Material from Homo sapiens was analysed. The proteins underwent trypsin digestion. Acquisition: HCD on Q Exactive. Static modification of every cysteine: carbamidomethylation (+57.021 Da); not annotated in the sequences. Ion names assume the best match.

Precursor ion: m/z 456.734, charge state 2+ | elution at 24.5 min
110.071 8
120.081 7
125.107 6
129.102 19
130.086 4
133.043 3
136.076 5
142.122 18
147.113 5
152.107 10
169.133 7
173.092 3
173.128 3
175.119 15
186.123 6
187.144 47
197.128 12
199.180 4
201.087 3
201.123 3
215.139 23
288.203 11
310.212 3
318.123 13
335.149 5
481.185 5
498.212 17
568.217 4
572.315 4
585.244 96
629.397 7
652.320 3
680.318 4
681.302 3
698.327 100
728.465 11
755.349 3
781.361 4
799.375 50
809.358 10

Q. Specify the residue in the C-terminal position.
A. Arginine [R].

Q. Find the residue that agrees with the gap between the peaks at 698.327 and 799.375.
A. Taking the difference yields 101.048, in agreement with threonine (T), residue mass 101.048.

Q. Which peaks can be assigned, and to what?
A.
mz,ion
175.12,y1
335.15,y2
498.21,y3
585.24,y4
698.33,y5
799.38,y6
215.14,b2
318.12,y2-17
481.19,y3-17
568.22,y4-17
680.32,y5-18
681.30,y5-17
781.36,y6-18
197.13,b2-18
310.21,b3-18
187.14,a2
173.13,IS-28 internal
201.12,IS internal
133.04,C(cam) immonium
136.08,Y immonium

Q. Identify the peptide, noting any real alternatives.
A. LTISYCR
Confidence: 99%

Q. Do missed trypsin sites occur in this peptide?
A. Missed sites: 0.

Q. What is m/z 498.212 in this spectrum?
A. It is y3 at m/z 498.212: the last 3 residues (YCR), charge 1+.

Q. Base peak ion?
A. m/z 698.327 = y5; the last 5 residues (ISYCR), charge 1+.